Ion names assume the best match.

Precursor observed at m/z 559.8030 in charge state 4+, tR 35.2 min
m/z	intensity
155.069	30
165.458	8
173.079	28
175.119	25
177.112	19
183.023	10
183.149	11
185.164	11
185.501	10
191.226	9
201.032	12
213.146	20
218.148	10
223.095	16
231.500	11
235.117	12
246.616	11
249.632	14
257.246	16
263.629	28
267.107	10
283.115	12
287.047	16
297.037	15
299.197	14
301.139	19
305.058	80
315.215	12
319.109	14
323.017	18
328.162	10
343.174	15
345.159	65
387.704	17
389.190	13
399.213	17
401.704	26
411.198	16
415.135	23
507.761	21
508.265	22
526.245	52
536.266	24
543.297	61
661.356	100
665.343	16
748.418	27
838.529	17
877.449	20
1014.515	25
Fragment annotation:
ion	m/z
y1 +R	175.119
y3 +SH	399.213
y4 +H	536.266
y6 +VI	748.418
y7 +E	877.449
y8 +H	1014.515
y8^2	507.761
y11^2 +PPI	661.356
b2 +HP	235.117
b4 +GP	389.190
b5 +H	526.245
b5^2	263.629
b6^2 +Y	345.159
b7^2 +L	401.704
int(HE)	267.107
y8^2 iso1	508.265
Ranked matches: {"HPGPHYLLPPIHEVIHSHR": "99%"}
Elemental formula: C104H154N32O24
Theoretical neutral mass: 2235.1814 Da
Protein match: Hyaluronan and proteoglycan link protein 2 (HAPLN2, Q9GZV7)
Species: Homo sapiens
Measured neutral mass: 2235.183 Da
Residues the ladder does not order: H1-P2, G3-P4, P9-I11, V14-I15, S17-H18

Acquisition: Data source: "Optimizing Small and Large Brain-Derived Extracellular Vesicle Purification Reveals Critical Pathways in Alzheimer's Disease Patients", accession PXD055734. The sample material stems from Homo sapiens. Experimental condition: material: brain-derived extracellular vesicles (prefrontal cortex, post-mortem); clinical group: Alzheimer's disease; extract: enriched-small extracellular vesicles; brain dissociation enzyme: papain. Digestion enzyme: trypsin. Instrument and fragmentation method: Q Exactive, HCD.